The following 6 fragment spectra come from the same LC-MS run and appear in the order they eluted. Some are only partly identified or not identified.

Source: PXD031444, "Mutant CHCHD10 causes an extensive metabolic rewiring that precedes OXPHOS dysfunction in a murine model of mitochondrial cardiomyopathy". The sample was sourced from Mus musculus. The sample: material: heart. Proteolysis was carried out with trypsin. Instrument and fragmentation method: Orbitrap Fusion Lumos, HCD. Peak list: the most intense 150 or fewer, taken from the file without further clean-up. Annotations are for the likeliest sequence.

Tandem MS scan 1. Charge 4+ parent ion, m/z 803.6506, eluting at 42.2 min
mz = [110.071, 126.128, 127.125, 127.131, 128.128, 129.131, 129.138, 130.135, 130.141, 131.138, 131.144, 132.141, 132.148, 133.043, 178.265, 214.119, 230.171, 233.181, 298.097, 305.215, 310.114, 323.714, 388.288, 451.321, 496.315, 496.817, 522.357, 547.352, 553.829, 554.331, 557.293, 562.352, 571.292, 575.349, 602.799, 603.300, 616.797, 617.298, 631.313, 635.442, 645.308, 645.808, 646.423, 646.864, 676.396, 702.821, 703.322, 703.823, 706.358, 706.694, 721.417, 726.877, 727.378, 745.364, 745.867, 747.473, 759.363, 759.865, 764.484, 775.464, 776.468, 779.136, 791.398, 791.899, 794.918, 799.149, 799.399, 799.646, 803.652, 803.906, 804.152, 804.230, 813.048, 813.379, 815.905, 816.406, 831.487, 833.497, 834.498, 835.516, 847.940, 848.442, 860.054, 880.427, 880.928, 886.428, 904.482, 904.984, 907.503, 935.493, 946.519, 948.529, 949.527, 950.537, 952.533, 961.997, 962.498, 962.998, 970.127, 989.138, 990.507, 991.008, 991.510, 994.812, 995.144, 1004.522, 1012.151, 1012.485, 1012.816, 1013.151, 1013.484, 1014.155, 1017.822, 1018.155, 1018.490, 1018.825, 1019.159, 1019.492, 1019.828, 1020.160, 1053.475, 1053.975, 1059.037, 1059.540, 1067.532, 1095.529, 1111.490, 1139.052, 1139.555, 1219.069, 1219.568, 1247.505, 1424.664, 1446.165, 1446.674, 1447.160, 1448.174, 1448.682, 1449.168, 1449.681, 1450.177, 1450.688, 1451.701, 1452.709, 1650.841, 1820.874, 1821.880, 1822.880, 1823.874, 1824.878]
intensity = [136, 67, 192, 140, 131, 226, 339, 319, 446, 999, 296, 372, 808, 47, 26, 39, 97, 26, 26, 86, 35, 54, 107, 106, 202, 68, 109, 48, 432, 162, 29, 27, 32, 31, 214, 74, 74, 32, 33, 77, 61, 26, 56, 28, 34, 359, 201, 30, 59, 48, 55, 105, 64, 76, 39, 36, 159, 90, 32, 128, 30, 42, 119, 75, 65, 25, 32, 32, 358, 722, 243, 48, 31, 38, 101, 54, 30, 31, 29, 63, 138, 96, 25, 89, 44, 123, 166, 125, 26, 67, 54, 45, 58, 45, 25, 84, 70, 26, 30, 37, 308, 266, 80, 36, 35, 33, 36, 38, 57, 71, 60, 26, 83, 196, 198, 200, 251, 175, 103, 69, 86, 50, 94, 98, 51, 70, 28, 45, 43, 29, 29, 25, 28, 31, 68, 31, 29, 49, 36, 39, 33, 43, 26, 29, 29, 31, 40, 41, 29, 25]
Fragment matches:
  131.138 reporter ion
  132.148 reporter ion
  803.906 p(4+) iso1
  130.141 reporter ion
  553.829 y7(2+)
  132.141 reporter ion
  702.821 b9(2+)
  803.652 p(4+)
  129.138 reporter ion
  130.135 reporter ion
  990.507 y15(2+)
  131.144 reporter ion
  991.008 y15(2+) iso1
  804.152 p(4+) iso2
  129.131 reporter ion
  496.315 y6(2+)
  703.322 b9(2+) iso1
  127.125 reporter ion
  904.482 y13(2+)
  554.331 y7(2+) iso1
  759.363 b10(2+)
  127.131 reporter ion
  847.940 y12(2+)
  110.071 imm(H)
  128.128 reporter ion
  775.464 b4
  904.984 y13(2+) iso1
  791.398 y11(2+)
  522.357 y2
  451.321 y1
  726.877 y10(2+)
  815.905 b11(2+)
  1059.540 y16(2+) iso1
  848.442 y12(2+) iso1
  1059.037 y16(2+)
  759.865 b10(2+) iso1
  880.427 b12(2+)
  1053.475 b15(2+)
  305.215 intact tag
  961.997 y14(2+)
  991.510 y15(2+) iso2
  635.442 y3
  791.899 y11(2+) iso1
  616.797 b7(2+)
  962.498 y14(2+) iso1
  1095.529 b6
  496.817 y6(2+) iso1
  935.493 b5
  126.128 reporter ion
  727.378 y10(2+) iso1
  835.516 y5
  645.308 b8(2+)
  706.358 y16(3+)
  646.423 b3
  323.714 b3(2+)
  816.406 b11(2+) iso1
  1067.532 a6
  1053.975 b15(2+) iso1
  547.352 internal-NK[TMTpro]
  706.694 y16(3+) iso1
  133.043 imm(C(cam))
  1139.052 y17(2+)
  880.928 b12(2+) iso1
  1139.555 y17(2+) iso1
  214.119 b2
  813.379 y18(3+) iso1
  747.473 a4
  310.114 internal-HGD
  676.396 internal-NK[TMTpro]E
  764.484 y4
  799.399 p-NH3(4+)
  617.298 b7(2+) iso1
  799.646 p-NH3(4+) iso1
  813.048 y18(3+)
  776.468 b4 iso1
  703.823 b9(2+) iso2
  1219.568 y18(2+) iso1
  1219.069 y18(2+)
  646.864 y9(2+)
  562.352 internal-K[TMTpro]E
  962.998 y14(2+) iso2
  907.503 a5
  645.808 b8(2+) iso1
  298.097 internal-C[Carbamidomethyl]H
  799.149 p-H2O(4+)
Likeliest peptide: VNK[TMTpro]EC[Carbamidomethyl]C[Carbamidomethyl]HGDLLEC[Carbamidomethyl]ADDRAELAK[TMTpro]
Assignment confidence: 0.99
Bond coverage: 19 of 21
Measured neutral mass: 3210.573 Da

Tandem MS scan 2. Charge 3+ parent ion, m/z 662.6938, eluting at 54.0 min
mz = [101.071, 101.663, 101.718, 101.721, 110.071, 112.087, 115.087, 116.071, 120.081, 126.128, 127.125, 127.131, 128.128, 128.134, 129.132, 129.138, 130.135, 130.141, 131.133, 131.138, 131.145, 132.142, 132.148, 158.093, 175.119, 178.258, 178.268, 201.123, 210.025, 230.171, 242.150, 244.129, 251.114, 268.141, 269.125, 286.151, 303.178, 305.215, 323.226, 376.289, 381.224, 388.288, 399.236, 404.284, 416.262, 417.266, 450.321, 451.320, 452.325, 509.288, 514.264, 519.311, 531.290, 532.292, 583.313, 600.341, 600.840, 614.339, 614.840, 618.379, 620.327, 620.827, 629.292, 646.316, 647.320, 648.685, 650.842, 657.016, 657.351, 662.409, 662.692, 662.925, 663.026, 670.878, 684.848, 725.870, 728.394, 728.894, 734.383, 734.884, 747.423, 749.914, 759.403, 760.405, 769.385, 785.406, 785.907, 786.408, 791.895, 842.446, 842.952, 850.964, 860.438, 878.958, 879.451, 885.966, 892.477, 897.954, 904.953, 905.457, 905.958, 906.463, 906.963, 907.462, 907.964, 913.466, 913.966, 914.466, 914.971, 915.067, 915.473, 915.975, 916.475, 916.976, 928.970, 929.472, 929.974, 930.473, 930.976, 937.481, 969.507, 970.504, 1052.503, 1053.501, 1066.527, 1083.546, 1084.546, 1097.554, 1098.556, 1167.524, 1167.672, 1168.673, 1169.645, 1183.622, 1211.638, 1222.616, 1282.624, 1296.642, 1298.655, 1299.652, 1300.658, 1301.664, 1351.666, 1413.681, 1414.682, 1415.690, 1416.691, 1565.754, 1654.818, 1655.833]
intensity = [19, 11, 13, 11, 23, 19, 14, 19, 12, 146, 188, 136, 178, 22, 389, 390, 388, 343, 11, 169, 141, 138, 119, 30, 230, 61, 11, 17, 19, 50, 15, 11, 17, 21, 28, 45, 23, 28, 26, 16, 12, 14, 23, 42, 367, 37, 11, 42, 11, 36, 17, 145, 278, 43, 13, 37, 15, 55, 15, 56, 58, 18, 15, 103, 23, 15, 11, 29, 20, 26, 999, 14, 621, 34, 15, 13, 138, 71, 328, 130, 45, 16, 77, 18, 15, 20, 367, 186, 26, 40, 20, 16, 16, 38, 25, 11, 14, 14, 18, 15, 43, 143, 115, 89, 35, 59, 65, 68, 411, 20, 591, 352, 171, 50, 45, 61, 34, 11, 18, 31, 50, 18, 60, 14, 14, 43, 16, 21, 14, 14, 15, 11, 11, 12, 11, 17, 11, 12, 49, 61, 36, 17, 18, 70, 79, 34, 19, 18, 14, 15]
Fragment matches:
  662.692 p(3+)
  663.026 p(3+) iso1
  129.138 reporter ion
  129.132 reporter ion
  130.135 reporter ion
  416.262 y3
  785.907 b11(2+)
  130.141 reporter ion
  734.383 y12(2+)
  531.290 y4
  175.119 y1
  127.125 reporter ion
  786.408 b11(2+) iso1
  128.128 reporter ion
  131.138 reporter ion
  126.128 reporter ion
  519.311 b2
  131.145 reporter ion
  728.394 b10(2+)
  132.142 reporter ion
  127.131 reporter ion
  734.884 y12(2+) iso1
  132.148 reporter ion
  646.316 y5
  759.403 y6
  728.894 b10(2+) iso1
  620.327 y10(2+)
  618.379 b3
  614.339 b8(2+)
  969.507 y8-NH3
  286.151 y2-NH3
  747.423 b4
  532.292 y4 iso1
  1083.546 y9
  404.284 b1
  842.446 b12(2+)
  417.266 y3 iso1
  670.878 b9(2+)
  158.093 y1-NH3
  657.016 p-NH3(3+)
  305.215 intact tag
  791.895 y13(2+)
  399.236 y3-NH3
  303.178 y2
  647.320 y5 iso1
  128.134 reporter ion
  1097.554 b7-NH3
  657.351 p-NH3(3+) iso1
  842.952 b12(2+) iso1
  101.071 imm(Q)
  112.087 imm(R-NH3)
  620.827 y10(2+) iso1
  760.405 y6 iso1
  1351.666 y11-NH3
  1565.754 y13-NH3
  970.504 y8-NH3 iso1
  1222.616 y10-NH3
  514.264 y4-NH3
  376.289 a1
  1084.546 y9 iso1
  614.840 b8(2+) iso1
  629.292 y5-NH3
  242.150 internal-LQ
  684.848 y11(2+)
  1098.556 b7-NH3 iso1
  1066.527 y9-NH3
  725.870 y12-NH3(2+)
  131.133 reporter ion
Likeliest peptide: [TMTpro]-VDVERD[Dehydrated]NLIDDLQR
Assignment confidence: 0.90
Bond coverage: 11 of 13
Measured neutral mass: 1985.060 Da

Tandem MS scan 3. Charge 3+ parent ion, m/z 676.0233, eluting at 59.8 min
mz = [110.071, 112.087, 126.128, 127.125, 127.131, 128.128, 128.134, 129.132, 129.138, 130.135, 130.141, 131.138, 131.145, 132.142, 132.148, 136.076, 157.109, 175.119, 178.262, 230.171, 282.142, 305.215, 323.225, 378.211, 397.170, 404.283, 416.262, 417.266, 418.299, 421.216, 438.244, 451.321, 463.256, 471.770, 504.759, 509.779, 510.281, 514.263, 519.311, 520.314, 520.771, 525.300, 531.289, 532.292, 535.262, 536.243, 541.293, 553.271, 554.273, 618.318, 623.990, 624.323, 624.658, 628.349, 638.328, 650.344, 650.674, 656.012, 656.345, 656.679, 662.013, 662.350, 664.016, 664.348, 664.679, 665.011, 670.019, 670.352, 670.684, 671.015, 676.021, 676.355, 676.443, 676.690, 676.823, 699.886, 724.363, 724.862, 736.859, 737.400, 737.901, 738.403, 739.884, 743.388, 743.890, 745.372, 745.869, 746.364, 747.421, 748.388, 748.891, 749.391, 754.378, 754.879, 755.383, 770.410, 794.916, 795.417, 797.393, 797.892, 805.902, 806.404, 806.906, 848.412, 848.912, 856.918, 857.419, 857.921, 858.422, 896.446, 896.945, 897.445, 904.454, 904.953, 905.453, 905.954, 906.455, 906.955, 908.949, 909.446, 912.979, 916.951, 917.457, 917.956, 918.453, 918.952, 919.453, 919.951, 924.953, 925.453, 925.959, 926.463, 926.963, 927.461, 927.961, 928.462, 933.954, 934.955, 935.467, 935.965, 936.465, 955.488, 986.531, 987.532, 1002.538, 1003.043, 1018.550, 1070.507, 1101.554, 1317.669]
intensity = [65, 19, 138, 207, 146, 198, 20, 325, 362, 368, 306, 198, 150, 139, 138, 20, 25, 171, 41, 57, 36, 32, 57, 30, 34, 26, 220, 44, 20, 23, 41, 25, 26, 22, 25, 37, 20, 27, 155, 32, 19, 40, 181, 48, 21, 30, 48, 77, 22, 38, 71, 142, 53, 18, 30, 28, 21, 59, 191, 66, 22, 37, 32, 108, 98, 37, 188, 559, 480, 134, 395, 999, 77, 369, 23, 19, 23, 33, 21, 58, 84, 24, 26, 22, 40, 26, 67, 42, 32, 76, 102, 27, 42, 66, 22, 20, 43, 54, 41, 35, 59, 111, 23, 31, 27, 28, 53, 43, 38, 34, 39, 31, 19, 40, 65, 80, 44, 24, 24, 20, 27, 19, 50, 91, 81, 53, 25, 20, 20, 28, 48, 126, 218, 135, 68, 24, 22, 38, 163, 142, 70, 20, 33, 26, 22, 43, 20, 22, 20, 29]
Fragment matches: -
Likeliest peptide: unknown
Measured neutral mass: 2025.048 Da

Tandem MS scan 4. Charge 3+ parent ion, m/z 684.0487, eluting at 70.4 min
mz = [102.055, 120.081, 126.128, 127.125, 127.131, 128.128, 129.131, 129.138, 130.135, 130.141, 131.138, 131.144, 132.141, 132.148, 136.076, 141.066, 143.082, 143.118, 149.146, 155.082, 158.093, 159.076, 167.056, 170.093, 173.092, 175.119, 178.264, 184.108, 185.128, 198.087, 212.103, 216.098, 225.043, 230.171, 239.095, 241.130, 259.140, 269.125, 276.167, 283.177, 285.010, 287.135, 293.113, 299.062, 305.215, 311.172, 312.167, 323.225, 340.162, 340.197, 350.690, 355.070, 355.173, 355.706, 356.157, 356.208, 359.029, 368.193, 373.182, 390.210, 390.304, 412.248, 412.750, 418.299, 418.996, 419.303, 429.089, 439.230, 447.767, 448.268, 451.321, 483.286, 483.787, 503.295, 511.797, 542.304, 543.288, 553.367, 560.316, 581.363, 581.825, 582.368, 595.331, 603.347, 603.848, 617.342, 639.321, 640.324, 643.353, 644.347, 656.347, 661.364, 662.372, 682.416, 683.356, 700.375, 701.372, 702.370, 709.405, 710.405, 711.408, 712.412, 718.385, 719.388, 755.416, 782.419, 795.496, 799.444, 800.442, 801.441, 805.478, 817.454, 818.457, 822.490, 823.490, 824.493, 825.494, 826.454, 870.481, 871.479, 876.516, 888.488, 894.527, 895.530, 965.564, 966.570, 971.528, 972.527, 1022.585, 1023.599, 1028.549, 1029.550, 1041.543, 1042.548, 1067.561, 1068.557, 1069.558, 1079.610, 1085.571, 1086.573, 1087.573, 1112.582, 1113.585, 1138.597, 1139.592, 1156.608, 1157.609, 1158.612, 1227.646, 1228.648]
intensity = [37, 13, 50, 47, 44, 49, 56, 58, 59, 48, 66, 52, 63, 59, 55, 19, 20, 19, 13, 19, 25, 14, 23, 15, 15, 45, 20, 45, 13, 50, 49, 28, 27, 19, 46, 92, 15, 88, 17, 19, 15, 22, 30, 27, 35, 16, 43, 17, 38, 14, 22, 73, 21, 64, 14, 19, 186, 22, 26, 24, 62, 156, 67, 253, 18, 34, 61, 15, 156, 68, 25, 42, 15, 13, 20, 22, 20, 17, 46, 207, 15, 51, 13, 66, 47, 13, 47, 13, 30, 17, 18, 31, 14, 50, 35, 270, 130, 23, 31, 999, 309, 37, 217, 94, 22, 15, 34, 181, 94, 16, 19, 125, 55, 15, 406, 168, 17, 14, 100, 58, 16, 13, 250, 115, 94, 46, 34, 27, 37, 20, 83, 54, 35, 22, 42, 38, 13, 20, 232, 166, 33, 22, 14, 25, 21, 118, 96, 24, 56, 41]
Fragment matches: -
Likeliest peptide: not identified
Measured neutral mass: 2049.124 Da

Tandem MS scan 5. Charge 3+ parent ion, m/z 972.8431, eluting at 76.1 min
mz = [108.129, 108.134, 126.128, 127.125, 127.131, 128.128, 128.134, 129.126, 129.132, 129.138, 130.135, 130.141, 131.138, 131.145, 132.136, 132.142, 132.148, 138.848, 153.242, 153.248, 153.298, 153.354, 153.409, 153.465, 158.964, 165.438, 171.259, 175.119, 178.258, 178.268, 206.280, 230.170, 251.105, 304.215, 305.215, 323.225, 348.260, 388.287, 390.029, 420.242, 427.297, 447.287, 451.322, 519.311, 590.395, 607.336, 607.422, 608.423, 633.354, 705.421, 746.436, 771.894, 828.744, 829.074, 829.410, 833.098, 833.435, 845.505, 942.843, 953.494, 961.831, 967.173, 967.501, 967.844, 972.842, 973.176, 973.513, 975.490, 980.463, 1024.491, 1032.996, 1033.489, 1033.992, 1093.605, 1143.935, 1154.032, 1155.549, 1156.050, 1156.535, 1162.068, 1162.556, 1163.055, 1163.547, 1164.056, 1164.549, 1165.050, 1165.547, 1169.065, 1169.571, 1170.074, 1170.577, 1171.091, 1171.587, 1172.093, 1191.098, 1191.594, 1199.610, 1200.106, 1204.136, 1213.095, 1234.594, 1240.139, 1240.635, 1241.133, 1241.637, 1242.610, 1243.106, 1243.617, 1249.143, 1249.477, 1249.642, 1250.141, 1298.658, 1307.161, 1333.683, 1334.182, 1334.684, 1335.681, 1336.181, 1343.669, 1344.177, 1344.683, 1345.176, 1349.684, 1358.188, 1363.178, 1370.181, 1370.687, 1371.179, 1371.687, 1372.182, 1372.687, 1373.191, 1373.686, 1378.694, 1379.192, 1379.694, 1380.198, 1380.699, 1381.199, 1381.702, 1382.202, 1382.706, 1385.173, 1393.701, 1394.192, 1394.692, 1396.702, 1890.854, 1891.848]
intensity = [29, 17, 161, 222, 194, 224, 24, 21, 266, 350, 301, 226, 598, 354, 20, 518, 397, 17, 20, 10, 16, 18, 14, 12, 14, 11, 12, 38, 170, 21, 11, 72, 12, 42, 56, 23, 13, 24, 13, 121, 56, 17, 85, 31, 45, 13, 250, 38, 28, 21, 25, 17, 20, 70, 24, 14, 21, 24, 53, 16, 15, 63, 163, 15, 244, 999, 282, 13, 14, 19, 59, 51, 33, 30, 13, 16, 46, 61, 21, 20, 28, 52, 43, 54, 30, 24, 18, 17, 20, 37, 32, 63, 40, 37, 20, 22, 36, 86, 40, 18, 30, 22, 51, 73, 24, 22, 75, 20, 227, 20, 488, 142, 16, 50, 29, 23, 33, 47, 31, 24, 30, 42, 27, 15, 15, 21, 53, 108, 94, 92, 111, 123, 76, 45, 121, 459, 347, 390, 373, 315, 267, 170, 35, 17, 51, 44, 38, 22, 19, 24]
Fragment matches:
  131.138 reporter ion
  132.142 reporter ion
  1249.642 y20(2+) iso1
  132.148 reporter ion
  131.145 reporter ion
  129.138 reporter ion
  130.135 reporter ion
  129.132 reporter ion
  607.422 y2
  972.842 p(3+)
  1249.143 y20(2+)
  130.141 reporter ion
  128.128 reporter ion
  127.125 reporter ion
  127.131 reporter ion
  967.501 p-NH3(3+) iso1
  126.128 reporter ion
  1250.141 y20(2+) iso2
  1372.687 y8-H2O iso2
  420.242 b1
  1370.687 y8-H2O
  1371.687 y8-H2O iso1
  1200.106 y19(2+) iso1
  451.322 y1
  1241.133 y20-NH3(2+) iso1
  967.173 p-NH3(3+)
  1171.091 y18(2+)
  305.215 intact tag
  1240.635 y20-NH3(2+)
  590.395 y2-NH3
  1373.686 y8-H2O iso3
  304.215 y2(2+)
  1171.587 y18(2+) iso1
  608.423 y2 iso1
  1172.093 y18(2+) iso2
  1199.610 y19(2+)
  519.311 b2
  633.354 b4
  746.436 b5
  845.505 b6
  128.134 reporter ion
  1241.637 y20-NH3(2+) iso2
  1191.594 y19-NH3(2+) iso1
  1240.139 y20-H2O(2+)
  129.126 reporter ion
  833.435 y20(3+) iso1
  1191.098 y19-NH3(2+)
  132.136 reporter ion
  771.894 y10(2+)
  967.844 p-NH3(3+) iso2
  833.098 y20(3+)
Likeliest peptide: [TMTpro]-DVGGIVLANAC[Carbamidomethyl]GPC[Carbamidomethyl]IGQWDRK[TMTpro] and a sodium ion in place of a proton (+21.982 Da), position not fixed by the fragments
Assignment confidence: 0.40
Measured neutral mass: 2915.507 Da

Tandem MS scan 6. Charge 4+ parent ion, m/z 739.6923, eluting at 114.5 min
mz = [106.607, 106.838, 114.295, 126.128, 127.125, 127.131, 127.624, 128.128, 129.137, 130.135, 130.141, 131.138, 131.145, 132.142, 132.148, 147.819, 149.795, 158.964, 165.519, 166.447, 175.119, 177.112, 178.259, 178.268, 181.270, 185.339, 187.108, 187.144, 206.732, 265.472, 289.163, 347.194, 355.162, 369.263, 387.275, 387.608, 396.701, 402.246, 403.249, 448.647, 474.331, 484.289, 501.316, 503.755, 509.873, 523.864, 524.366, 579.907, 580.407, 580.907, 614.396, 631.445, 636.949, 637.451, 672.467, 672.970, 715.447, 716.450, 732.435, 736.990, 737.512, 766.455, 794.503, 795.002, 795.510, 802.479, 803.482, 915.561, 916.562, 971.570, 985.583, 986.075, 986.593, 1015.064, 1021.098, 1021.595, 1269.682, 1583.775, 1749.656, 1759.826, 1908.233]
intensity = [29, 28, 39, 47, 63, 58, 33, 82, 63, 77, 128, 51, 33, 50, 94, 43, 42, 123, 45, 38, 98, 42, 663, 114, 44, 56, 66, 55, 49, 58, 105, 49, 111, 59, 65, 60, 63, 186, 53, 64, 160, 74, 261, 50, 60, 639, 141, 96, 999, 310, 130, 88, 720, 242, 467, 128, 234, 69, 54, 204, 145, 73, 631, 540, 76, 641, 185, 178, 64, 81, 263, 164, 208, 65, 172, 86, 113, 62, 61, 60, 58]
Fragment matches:
  580.407 b5(2+)
  636.949 b6(2+)
  802.479 y7
  523.864 b4(2+)
  794.503 b9(2+)
  795.002 b9(2+) iso1
  672.467 b7(2+)
  580.907 b5(2+) iso1
  985.583 b13(2+)
  501.316 y4
  637.451 b6(2+) iso1
  715.447 y6
  736.990 b8(2+)
  402.246 y3
  803.482 y7 iso1
  915.561 y8
  1021.098 b14(2+)
  474.331 b3(2+)
  737.512 b1
  524.366 b4(2+) iso1
  614.396 y5
  672.970 b7(2+) iso1
  130.141 reporter ion
  1269.682 y12
  289.163 y2
  175.119 y1
  132.148 reporter ion
  1021.595 b14(2+) iso1
  128.128 reporter ion
  130.135 reporter ion
  795.510 b9(2+) iso2
  484.289 y4-NH3
  716.450 y6 iso1
  916.562 y8 iso1
  129.137 reporter ion
  127.125 reporter ion
  369.263 b1(2+)
  127.131 reporter ion
  403.249 y3 iso1
  131.138 reporter ion
  132.142 reporter ion
  126.128 reporter ion
  131.145 reporter ion
Likeliest peptide: [TMTpro]-K[TMTpro]PLVIIAEDVD[Dehydrated]GEALSTLVLNR
Assignment confidence: 0.60
Alternatives: [TMTpro]-K[TMTpro]PLVIIAEDVDGE[Dehydrated]ALSTLVLNR, probability 0.25
Positional isomers that this scan does not fully resolve.
Measured neutral mass: 2954.740 Da